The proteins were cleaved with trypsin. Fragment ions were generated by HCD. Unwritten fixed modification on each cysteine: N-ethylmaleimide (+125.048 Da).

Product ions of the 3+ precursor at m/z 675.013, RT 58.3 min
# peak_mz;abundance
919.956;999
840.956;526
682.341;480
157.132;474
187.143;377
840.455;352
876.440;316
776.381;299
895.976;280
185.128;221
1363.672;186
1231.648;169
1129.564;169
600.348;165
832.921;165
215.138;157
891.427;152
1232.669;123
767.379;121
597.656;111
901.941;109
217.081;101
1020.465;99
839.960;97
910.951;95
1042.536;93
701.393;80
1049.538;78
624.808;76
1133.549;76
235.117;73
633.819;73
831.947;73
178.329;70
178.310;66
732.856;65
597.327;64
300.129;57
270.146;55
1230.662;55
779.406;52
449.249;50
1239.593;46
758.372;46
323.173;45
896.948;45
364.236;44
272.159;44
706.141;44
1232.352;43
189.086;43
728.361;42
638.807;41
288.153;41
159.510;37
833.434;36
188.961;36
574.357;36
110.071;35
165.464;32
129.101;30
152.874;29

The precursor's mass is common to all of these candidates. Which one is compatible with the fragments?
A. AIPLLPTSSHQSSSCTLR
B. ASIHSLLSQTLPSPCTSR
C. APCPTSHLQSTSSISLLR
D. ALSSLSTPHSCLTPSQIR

Option D: ALSSLSTPHSCLTPSQIR. Ion types: b and y; matched: 3 for A, 2 for B, 0 for C and 14 for D.

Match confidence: near certain
Ions assigned: 919.956 is y16 2+, 682.341 is y11 2+, 157.132 is a2, 187.143 is internal LT-CO, 876.440 is y15 2+, 776.381 is y13 2+, 185.128 is b2, 1363.672 is y11, 1129.564 is y9, 600.348 is y5, 832.921 is y14 2+, 215.138 is internal LT, 767.379 is y13-H2O 2+, 910.951 is y16-H2O 2+, 1042.536 is y8, 701.393 is y6, 624.808 is y10-H2O 2+, 235.117 is internal PH, 633.819 is y10 2+, 732.856 is y12 2+, 270.146 is internal LSS-H2O, 272.159 is b3, 189.086 is internal ST, 288.153 is internal LSS, 110.071 is Imm-H